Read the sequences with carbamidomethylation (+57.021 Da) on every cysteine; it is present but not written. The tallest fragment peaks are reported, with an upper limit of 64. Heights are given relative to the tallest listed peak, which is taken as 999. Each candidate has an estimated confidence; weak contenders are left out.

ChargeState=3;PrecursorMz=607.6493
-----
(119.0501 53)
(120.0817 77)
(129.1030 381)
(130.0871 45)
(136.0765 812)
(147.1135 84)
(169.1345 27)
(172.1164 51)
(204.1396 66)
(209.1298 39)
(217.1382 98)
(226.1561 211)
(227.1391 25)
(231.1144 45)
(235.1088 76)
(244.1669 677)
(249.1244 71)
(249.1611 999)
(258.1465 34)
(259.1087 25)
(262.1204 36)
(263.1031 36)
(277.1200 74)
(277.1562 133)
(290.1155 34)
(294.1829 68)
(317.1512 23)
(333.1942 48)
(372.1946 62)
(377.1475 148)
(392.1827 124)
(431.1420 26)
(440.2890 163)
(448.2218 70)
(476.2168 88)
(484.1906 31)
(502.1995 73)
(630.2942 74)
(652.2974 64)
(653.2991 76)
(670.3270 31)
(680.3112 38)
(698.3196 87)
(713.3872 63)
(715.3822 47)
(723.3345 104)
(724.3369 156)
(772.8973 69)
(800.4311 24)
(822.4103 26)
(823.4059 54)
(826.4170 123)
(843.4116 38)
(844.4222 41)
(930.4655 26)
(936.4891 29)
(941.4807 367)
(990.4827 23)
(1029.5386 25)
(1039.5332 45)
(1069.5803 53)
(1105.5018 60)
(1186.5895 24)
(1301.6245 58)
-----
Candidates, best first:
- YIDFGGVKPMGSEPVPK, probability 99%
Precursor mass error: +4.5 ppm
Explained intensity: 72%
Bonds covered: 10 of 16
Source protein: Electrogenic aspartate/glutamate antiporter SLC25A13, mitochondrial (SLC25A13, Q9UJS0)
Residues: 608-624
Taxon: Homo sapiens
Measured neutral mass: 1819.926 Da
Order not fixed by the main ion series: Y1-I2, F4-G6, G11-E13, P14-V15
Assignments:
ion	m/z
y(1)+	147.1135
y(2)+	244.1669
y(4)+	440.2890
y(7)+	713.3872
y(8)+	844.4222
y(9)+	941.4807
y(10)+	1069.5803
y(14)++	715.3822
y(15)++	772.8973
b(2)+	277.1562
b(3)+	392.1827
b(6)+	653.2991
y(1)-H2O+	129.1030
y(1)-NH3+	130.0871
y(2)-H2O+	226.1561
y(2)-NH3+	227.1391
y(8)-H2O+	826.4170
a(2)+	249.1611
internal DF-CO	235.1088
internal FGG	262.1204
internal DF	263.1031
internal PVP	294.1829
internal DFGG	377.1475
internal PMGSE	502.1995
imm(F)	120.0817
imm(Y)	136.0765

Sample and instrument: organism=Homo sapiens. Fragmentation mode: HCD.